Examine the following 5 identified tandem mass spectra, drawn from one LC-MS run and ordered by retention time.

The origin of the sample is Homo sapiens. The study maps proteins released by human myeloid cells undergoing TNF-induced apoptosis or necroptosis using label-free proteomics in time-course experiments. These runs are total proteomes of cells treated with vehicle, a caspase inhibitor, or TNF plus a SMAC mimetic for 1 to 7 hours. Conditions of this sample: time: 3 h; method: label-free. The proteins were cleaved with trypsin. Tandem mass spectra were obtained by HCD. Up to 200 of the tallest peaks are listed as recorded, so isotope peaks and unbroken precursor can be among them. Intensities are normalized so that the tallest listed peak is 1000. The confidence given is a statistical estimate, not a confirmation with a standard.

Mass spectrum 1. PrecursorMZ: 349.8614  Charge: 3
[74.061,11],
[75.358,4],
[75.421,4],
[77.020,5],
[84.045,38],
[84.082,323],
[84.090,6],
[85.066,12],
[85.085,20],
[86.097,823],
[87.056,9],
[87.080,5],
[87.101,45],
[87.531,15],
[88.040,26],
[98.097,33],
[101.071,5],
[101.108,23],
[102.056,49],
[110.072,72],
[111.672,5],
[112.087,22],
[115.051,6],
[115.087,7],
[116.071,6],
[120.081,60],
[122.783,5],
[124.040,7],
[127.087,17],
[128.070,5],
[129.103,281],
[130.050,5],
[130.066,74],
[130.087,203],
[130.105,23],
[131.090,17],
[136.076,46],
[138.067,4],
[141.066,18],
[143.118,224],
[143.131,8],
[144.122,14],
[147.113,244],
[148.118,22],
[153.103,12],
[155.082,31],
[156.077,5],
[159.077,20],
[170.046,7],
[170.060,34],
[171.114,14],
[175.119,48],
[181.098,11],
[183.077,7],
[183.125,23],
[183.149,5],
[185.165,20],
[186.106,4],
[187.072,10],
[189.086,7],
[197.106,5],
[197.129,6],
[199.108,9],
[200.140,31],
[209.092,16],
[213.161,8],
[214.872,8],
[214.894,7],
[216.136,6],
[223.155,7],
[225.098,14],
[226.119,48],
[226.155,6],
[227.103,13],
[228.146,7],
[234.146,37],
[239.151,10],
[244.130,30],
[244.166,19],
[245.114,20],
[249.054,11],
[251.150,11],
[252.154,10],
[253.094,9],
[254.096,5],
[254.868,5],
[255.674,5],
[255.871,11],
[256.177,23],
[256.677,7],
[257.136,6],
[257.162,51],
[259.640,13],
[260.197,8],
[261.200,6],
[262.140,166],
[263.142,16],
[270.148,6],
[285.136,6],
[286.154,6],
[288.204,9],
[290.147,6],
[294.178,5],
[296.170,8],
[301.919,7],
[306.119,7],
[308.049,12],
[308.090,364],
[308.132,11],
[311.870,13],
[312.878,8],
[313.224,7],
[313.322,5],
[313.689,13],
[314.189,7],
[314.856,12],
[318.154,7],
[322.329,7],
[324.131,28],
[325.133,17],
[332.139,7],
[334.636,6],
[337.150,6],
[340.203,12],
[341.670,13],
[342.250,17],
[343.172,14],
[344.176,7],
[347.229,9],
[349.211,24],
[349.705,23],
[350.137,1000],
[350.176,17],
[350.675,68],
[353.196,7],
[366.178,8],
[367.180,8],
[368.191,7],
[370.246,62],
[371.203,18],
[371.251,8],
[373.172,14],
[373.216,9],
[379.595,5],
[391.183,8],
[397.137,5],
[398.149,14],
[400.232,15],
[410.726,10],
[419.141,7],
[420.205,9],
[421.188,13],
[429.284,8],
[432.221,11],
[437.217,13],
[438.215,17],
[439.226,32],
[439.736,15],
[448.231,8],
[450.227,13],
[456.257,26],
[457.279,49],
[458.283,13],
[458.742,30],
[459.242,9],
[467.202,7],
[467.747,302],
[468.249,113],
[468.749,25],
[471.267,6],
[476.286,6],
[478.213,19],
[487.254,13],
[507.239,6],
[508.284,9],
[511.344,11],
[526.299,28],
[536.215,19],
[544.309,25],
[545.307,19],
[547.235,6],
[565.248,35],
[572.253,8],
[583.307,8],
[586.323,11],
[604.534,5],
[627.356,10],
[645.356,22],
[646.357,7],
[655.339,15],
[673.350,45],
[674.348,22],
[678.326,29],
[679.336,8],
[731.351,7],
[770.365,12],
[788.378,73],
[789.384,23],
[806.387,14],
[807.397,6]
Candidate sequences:
* LGGK(+14.02)LSSEDK: 0.90
Explained peaks:
ion	m/z
y(1)	147.113
y(1)++	74.061
y(2)	262.140
y(3)	391.183
y(4)	478.213
y(5)	565.248
y(6)	678.326
y(7)++	410.726
y(9)++	467.747
b(2)	171.114
b(4)	370.246
y(1)-H2O	129.103
y(1)-NH3	130.087
y(2)-H2O	244.130
y(2)-NH3	245.114
y(3)-H2O	373.172
y(5)-H2O	547.235
y(9)-H2O++	458.742
b(2)-H2O	153.103
a(2)	143.118
a(3)	200.140
a(4)	342.250
internal GG-CO	87.056
internal GG	115.051
internal GGK(+14.02)	257.162
internal GK(+14.02)L	313.224
internal SSED	419.141
Imm-E-H2O	84.045
Imm-K-NH3	84.082
Imm-L/I	86.097
Imm-D	88.040
Imm-K	101.108
Imm-E	102.056
Imm-K-NH3 13C	85.085
Imm-L/I 13C	87.101
y(1)-NH3 13C	131.090
a(2) 13C	144.122
y(1) 13C	148.118
y(2) 13C	263.142
b(4) 13C	371.251
y(9)-H2O++ 13C	459.242
y(9)++ 13C	468.249
y(9)++ 13C2	468.749
y(6) 13C	679.336

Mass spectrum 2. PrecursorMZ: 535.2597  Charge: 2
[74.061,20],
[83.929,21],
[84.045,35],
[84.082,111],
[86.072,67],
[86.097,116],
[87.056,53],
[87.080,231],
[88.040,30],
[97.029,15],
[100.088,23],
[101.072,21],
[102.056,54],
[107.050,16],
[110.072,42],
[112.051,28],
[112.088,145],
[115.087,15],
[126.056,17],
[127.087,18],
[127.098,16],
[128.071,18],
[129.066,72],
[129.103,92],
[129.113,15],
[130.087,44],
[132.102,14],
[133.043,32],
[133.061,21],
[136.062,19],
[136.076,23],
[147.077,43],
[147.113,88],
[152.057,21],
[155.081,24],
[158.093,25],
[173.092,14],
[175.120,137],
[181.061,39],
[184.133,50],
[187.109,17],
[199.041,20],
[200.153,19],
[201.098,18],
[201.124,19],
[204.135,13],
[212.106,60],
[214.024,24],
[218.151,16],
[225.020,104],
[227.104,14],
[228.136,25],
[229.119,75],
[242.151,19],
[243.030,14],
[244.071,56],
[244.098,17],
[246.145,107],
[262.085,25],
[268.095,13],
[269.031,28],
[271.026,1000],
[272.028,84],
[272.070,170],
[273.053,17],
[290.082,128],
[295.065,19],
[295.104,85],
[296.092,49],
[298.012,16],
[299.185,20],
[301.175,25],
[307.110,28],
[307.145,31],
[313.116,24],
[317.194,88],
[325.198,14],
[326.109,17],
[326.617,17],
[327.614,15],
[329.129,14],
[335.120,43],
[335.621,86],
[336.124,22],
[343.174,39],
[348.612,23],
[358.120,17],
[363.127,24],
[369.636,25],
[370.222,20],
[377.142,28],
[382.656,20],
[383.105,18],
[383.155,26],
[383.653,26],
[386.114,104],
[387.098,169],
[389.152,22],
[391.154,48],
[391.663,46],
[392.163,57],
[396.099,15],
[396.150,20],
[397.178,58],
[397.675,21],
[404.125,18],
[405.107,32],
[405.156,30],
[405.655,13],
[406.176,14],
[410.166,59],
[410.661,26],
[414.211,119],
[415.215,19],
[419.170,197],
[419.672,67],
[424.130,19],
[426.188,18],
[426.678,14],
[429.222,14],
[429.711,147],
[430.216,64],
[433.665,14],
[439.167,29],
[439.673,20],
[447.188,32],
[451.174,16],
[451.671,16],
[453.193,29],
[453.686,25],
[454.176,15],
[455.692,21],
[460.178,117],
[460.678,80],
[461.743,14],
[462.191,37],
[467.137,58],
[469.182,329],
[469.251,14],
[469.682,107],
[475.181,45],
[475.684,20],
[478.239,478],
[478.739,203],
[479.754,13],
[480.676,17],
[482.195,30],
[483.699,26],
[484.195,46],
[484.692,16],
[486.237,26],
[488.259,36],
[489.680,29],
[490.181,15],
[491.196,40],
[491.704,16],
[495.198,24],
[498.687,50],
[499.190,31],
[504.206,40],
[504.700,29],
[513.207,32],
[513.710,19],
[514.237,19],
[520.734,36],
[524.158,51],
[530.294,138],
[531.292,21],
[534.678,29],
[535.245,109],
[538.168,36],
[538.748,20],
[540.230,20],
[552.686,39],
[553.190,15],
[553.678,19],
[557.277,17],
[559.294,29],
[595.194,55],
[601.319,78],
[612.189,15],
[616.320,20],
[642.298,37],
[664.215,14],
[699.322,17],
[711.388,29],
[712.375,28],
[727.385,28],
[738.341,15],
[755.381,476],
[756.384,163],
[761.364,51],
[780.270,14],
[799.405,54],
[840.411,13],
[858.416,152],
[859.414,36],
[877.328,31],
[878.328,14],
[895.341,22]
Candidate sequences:
* GGPPC(+57.02)APGGTAK: 0.99
Explained peaks:
ion	m/z
y(1)	147.113
y(2)	218.151
y(6)	530.294
y(8)	761.364
y(9)	858.416
y(9)++	429.711
y(10)++	478.239
b(3)	212.106
b(5)	469.182
b(6)	540.230
y(1)-H2O	129.103
y(1)-NH3	130.087
y(2)-NH3	201.124
y(9)-H2O	840.411
b(5)-H2O	451.174
a(2)	87.056
internal PC(+57.02)A	329.129
Imm-T	74.061
Imm-K-NH3	84.082
Imm-C(cam)	133.043
y(9)++ 13C	430.216
y(10)++ 13C	478.739
y(9) 13C	859.414

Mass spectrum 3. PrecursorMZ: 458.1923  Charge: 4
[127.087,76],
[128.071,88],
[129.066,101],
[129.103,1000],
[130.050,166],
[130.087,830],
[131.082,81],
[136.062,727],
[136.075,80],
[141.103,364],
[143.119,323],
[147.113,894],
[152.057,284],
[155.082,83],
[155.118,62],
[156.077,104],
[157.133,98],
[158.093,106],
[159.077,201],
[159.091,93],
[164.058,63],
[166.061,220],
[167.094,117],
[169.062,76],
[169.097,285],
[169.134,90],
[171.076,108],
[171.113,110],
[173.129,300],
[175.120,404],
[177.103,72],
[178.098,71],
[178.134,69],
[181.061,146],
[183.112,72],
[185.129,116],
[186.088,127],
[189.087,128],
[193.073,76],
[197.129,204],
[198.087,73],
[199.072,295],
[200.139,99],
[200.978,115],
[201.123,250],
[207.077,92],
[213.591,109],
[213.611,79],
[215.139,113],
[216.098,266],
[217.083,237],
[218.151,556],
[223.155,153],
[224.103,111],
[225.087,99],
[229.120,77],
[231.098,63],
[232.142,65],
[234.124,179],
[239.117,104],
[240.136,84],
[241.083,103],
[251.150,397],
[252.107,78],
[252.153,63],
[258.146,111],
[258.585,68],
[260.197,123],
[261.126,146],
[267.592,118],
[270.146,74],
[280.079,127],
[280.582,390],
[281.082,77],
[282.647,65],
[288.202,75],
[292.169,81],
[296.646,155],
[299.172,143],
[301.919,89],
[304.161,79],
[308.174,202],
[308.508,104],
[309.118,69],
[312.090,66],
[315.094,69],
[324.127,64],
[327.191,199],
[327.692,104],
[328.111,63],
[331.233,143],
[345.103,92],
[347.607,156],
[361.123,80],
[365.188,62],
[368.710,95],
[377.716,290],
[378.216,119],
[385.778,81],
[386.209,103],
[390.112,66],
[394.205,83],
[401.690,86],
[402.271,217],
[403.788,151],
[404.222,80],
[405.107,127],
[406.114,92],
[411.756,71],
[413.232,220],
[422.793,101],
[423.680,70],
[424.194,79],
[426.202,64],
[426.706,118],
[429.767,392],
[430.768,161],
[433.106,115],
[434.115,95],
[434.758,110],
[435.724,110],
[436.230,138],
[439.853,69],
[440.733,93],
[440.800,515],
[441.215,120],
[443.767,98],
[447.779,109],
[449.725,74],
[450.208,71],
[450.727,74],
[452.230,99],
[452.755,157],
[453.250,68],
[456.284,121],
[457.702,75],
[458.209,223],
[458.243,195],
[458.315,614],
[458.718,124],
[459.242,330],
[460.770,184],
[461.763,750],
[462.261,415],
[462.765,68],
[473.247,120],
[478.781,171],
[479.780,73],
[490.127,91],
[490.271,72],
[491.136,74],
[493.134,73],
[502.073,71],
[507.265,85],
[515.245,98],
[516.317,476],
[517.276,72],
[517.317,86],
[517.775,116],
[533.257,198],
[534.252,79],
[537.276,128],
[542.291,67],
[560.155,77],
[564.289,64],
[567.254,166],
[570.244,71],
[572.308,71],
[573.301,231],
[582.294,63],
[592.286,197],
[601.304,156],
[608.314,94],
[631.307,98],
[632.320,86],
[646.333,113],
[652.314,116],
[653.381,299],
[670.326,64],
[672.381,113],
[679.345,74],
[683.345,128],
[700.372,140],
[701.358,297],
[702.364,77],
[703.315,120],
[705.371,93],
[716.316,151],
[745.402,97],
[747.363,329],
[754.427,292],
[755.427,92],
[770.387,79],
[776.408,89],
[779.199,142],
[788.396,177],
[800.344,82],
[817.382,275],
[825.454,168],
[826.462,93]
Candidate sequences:
* IHEGC(+57.02)EEPATHNALAK and an iron(III) ion in place of three protons (+52.911 Da), position not fixed by the fragments: 0.90
Explained peaks:
ion	m/z
y(1)	147.113
y(2)	218.151
y(3)	331.233
y(4)	402.271
y(5)	516.317
y(6)	653.381
y(6)++	327.191
y(7)	754.427
y(7)++	377.716
y(8)	825.454
y(8)++	413.232
y(9)++	461.763
y(9)+++	308.174
y(11)+++	394.205
b(2)	251.150
b(3)	433.106
b(4)	490.127
b(6)	779.199
b(6)++	390.112
y(1)-H2O	129.103
y(1)-NH3	130.087
y(2)-H2O	200.139
y(2)-NH3	201.123
y(7)-H2O++	368.710
y(8)-H2O++	404.222
y(9)-H2O++	452.755
y(9)-NH3++	453.250
y(10)-H2O++	517.276
y(10)-NH3++	517.775
y(11)-NH3++	582.294
a(2)	223.155
a(3)	405.107
internal PAT	270.146
internal NAL	299.172
internal ATHN	424.194
internal HNAL	436.230
internal PATHNA	592.286
b(2) 13C	252.153
y(9)+++ 13C	308.508
y(6)++ 13C	327.692
y(7)++ 13C	378.216
y(9)++ 13C	462.261
y(9)++ 13C2	462.765
y(5) 13C	517.317
y(7) 13C	755.427
y(8) 13C	826.462

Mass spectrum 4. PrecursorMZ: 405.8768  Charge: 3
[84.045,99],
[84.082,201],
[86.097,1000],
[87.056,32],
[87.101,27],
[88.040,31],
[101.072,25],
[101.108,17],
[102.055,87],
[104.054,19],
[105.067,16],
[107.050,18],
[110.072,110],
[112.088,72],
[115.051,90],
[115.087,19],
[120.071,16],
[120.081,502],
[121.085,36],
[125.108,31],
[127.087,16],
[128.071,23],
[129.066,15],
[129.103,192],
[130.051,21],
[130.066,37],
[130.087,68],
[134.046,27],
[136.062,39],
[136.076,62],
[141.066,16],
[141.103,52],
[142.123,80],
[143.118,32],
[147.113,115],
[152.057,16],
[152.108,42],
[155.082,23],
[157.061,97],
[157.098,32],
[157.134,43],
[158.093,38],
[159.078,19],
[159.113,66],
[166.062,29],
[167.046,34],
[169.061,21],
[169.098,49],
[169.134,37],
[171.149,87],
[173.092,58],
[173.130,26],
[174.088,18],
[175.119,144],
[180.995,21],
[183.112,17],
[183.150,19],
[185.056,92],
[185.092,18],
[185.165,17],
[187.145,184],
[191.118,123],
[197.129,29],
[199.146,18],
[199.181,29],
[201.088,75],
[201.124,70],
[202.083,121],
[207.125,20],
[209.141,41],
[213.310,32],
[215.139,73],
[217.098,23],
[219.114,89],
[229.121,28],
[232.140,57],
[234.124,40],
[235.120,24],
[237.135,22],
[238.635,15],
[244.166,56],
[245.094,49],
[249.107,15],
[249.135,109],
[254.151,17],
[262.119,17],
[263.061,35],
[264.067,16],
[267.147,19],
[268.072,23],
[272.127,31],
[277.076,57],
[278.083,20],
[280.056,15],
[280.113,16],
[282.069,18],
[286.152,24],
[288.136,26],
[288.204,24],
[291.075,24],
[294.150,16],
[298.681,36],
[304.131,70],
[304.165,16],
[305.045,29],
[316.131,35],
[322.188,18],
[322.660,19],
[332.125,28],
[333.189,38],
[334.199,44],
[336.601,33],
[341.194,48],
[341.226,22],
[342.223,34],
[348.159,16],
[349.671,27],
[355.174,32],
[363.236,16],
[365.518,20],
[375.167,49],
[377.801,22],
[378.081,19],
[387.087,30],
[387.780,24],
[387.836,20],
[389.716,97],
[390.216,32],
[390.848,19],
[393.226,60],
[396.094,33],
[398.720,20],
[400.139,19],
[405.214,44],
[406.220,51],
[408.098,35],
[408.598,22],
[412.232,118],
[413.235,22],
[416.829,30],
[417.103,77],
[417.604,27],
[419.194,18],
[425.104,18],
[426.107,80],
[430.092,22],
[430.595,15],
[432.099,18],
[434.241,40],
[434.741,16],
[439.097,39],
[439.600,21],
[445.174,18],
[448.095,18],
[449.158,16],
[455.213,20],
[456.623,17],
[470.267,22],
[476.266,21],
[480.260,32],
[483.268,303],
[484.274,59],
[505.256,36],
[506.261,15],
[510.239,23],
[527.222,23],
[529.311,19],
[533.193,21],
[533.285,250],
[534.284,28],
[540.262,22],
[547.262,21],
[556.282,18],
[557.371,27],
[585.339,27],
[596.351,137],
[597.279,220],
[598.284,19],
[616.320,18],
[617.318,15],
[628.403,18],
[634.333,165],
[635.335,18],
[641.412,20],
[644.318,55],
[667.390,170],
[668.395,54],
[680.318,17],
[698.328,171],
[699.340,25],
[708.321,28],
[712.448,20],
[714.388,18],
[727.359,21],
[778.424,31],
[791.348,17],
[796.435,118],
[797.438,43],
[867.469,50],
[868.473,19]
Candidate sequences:
* SNFAEALAAH(+57.02)K: 0.90
Explained peaks:
ion	m/z
y(1)	147.113
y(2)	341.194
y(3)	412.232
y(4)	483.268
y(5)	596.351
y(5)++	298.681
y(6)	667.390
y(6)++	334.199
y(7)	796.435
y(7)++	398.720
y(8)	867.469
y(8)++	434.241
b(2)	202.083
y(1)-H2O	129.103
y(1)-NH3	130.087
y(7)-H2O	778.424
y(7)-H2O++	389.716
y(10)-NH3++	556.282
b(2)-NH3	185.056
b(3)-NH3	332.125
a(2)	174.088
internal AEA	272.127
internal FAEA	419.194
Imm-E-H2O	84.045
Imm-K-NH3	84.082
Imm-L/I	86.097
Imm-N	87.056
Imm-K	101.108
Imm-E	102.055
Imm-H	110.072
Imm-F	120.081
Imm-L/I 13C	87.101
Imm-F 13C	121.085
y(7)-H2O++ 13C	390.216
y(3) 13C	413.235
y(8)++ 13C	434.741
y(4) 13C	484.274
y(6) 13C	668.395
y(7) 13C	797.438
y(8) 13C	868.473

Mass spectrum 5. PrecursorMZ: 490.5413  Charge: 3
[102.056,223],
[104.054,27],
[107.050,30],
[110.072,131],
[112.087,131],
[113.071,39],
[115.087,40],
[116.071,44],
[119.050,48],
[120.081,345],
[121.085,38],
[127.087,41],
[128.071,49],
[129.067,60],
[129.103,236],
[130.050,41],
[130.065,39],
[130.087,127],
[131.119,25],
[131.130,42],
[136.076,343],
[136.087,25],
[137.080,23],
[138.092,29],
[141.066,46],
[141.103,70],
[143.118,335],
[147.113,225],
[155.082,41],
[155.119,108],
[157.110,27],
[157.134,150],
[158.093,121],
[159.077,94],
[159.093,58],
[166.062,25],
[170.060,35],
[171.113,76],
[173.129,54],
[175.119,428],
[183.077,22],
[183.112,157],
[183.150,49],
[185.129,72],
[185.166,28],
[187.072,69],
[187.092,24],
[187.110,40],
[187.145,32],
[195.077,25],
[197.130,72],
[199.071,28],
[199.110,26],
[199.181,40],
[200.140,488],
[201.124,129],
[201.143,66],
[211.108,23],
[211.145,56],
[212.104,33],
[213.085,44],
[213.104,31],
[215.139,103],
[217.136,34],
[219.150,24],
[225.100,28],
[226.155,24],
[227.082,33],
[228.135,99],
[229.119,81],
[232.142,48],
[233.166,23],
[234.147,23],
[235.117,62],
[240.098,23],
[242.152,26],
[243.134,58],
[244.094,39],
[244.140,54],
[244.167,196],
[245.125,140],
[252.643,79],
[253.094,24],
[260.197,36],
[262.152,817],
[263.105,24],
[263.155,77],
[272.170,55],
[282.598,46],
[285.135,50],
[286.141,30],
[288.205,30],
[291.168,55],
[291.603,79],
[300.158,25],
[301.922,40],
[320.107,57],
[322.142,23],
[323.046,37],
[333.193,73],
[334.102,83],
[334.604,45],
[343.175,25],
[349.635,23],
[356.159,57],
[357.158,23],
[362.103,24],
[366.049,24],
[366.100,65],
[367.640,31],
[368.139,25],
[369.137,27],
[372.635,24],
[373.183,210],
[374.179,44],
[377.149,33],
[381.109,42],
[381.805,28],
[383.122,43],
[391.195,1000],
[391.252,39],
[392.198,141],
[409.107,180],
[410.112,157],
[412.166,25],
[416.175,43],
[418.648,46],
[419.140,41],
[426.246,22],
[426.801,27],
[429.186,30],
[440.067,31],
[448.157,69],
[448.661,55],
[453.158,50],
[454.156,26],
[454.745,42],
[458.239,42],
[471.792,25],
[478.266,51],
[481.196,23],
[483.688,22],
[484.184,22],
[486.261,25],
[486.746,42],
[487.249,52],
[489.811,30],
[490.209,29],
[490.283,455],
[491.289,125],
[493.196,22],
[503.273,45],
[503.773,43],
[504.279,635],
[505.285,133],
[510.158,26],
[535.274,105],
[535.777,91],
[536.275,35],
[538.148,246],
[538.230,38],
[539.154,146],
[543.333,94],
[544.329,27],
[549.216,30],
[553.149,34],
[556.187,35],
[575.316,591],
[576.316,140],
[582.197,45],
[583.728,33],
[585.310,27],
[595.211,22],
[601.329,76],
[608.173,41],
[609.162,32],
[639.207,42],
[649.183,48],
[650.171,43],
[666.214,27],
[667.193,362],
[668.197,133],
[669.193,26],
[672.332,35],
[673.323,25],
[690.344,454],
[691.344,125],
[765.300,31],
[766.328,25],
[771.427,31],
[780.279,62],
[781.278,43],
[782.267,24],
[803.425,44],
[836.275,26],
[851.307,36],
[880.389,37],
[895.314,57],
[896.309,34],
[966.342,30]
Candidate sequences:
* NLQEEIDALESR + an iron(III) ion in place of three protons (+52.911 Da) (site open): 0.90
Explained peaks:
ion	m/z
y(1)	175.119
y(2)	262.152
y(3)	391.195
y(4)	504.279
y(4)++	252.643
y(5)	575.316
y(6)	690.344
y(7)	803.425
b(2)	228.135
b(4)	538.148
b(5)	667.193
b(6)	780.279
b(8)	966.342
y(1)-H2O	157.110
y(1)-NH3	158.093
y(2)-H2O	244.140
y(2)-NH3	245.125
y(3)-H2O	373.183
y(4)-NH3	487.249
y(6)-H2O	672.332
y(6)-NH3	673.323
b(2)-NH3	211.108
b(5)-H2O	649.183
b(5)-NH3	650.171
a(2)	200.140
internal AL-CO	157.134
internal DA-CO	159.077
internal AL	185.129
internal DA	187.072
internal ID-CO	201.124
internal EI-CO	215.139
internal ID	229.119
internal LQ	242.152
internal EI	243.134
internal IDA	300.158
internal QE(+52.91)E	440.067
internal LQE(+52.91)E	553.149
Imm-E	102.056
Imm-R-NH3	112.087
a(2) 13C	201.143
y(2) 13C	263.155
y(3) 13C	392.198
y(4) 13C	505.285
b(4) 13C	539.154
y(5) 13C	576.316
b(5) 13C	668.197
y(6) 13C	691.344
b(6) 13C	781.278